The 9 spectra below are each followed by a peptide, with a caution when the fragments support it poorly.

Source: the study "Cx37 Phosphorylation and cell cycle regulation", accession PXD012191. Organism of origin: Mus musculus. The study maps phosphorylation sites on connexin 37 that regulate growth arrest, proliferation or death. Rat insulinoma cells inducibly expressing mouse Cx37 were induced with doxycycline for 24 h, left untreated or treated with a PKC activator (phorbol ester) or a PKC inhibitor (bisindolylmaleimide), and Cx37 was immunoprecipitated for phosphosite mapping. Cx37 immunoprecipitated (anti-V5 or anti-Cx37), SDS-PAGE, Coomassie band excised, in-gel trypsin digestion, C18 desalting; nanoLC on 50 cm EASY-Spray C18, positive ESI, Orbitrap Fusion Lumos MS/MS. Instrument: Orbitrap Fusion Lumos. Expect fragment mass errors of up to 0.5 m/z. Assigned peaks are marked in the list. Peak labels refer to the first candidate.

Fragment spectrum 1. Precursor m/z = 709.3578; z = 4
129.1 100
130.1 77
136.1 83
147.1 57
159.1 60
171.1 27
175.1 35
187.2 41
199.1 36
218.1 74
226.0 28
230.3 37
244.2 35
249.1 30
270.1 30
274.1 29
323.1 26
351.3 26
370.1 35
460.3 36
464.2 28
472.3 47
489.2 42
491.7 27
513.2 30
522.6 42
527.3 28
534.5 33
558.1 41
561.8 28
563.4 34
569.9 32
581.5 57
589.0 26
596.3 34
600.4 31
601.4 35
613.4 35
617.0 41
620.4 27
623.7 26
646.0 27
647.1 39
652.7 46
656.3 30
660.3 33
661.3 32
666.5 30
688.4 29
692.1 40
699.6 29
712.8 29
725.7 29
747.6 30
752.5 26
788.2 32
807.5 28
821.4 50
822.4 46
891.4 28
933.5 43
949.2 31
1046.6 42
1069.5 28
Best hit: unassigned

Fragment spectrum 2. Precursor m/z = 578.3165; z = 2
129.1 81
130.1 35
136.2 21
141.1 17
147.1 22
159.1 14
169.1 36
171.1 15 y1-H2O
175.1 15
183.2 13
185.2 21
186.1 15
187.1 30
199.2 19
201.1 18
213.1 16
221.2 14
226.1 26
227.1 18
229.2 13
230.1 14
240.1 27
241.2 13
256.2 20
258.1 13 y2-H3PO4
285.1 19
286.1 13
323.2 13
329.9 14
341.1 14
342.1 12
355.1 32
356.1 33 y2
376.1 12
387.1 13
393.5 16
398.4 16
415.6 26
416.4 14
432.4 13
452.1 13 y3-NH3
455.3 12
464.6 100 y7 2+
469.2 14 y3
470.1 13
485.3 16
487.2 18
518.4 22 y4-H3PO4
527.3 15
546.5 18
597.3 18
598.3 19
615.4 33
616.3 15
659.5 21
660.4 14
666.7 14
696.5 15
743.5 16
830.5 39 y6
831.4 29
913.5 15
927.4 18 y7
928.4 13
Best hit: KVPTIFLS[+79.9663]K[+42.0106] at M+1
Probability: 0.70

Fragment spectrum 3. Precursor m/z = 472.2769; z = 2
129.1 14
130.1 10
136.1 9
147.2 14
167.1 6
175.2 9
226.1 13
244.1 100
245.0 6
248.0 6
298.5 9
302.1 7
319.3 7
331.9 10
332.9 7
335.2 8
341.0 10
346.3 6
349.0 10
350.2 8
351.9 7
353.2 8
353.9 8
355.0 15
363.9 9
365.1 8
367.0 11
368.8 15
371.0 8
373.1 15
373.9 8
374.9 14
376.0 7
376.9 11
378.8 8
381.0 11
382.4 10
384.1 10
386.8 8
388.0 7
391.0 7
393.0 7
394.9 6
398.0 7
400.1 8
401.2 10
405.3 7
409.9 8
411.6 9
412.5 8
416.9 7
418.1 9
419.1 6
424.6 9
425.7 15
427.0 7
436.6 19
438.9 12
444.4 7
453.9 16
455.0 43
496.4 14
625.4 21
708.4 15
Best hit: not identified

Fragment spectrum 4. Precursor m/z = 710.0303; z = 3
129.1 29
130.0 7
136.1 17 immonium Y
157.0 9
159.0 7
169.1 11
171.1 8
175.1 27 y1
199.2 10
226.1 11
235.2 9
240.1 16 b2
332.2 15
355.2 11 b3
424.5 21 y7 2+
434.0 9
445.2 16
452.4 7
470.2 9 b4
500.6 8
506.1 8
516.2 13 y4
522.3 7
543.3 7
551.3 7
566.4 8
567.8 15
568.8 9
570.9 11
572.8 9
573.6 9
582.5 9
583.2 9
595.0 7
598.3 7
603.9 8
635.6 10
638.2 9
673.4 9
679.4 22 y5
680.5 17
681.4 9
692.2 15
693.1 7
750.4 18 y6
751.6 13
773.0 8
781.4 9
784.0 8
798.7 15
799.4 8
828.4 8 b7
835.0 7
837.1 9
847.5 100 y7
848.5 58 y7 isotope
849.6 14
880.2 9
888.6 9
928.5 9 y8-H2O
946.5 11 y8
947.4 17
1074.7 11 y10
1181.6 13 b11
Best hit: [-17.0265]-QKDDEKTPQGAVPAYLLDR at M+1
Probability: 0.99

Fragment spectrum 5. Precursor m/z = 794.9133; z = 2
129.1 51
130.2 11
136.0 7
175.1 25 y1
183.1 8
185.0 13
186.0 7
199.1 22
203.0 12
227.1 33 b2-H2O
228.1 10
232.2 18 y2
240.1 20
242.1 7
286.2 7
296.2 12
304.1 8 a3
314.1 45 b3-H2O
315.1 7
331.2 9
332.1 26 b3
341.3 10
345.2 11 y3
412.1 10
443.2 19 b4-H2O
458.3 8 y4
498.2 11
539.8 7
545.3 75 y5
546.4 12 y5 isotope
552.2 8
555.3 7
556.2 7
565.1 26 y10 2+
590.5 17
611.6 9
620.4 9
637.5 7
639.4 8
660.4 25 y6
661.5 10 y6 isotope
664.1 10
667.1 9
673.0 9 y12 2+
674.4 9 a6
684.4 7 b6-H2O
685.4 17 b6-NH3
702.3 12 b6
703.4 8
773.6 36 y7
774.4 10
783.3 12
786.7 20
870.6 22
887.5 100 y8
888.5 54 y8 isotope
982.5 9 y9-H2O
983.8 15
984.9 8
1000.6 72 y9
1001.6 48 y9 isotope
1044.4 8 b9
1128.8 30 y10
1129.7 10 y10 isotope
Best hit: [+42.0106]-SDSEKLNLDSIIGR
Probability: 0.99

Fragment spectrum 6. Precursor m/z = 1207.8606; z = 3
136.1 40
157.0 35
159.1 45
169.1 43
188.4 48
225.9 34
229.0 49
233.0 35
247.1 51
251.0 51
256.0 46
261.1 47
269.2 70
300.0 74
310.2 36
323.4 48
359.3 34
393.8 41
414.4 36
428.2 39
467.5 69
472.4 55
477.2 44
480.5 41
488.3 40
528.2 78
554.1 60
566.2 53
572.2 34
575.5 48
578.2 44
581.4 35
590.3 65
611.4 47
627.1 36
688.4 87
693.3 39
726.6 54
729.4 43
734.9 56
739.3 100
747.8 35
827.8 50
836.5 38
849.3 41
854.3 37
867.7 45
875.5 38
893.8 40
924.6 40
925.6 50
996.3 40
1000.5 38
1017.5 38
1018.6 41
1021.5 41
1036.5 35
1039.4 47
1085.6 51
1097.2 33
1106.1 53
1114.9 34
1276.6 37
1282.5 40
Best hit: unidentified

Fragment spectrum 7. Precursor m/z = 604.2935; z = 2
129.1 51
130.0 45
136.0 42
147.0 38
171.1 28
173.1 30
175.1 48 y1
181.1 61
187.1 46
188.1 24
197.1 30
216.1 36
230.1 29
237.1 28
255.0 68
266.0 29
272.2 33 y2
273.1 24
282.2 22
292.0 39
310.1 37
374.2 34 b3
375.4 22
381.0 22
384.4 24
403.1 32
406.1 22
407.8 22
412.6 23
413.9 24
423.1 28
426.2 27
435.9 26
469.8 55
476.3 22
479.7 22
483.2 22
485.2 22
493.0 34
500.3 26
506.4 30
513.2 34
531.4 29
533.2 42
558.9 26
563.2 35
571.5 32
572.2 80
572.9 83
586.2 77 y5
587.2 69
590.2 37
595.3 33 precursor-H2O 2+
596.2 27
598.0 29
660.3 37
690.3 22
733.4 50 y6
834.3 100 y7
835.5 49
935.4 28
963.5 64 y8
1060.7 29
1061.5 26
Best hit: M[+15.9949]PETFSNLPR
Probability: 0.99

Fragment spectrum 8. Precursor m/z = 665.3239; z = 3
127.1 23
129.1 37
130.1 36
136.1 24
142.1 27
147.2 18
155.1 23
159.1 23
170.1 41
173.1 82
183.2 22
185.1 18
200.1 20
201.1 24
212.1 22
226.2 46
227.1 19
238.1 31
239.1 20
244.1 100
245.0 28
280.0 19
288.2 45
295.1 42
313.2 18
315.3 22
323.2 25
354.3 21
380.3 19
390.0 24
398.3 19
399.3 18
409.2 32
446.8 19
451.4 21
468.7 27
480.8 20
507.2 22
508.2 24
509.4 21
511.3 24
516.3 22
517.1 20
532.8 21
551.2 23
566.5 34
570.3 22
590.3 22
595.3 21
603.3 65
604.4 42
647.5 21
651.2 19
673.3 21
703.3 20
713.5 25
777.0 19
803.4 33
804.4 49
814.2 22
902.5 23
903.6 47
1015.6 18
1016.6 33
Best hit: not identified

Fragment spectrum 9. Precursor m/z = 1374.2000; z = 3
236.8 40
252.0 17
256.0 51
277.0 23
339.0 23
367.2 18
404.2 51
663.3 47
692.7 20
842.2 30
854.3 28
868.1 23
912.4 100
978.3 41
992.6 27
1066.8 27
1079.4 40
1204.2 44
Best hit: unknown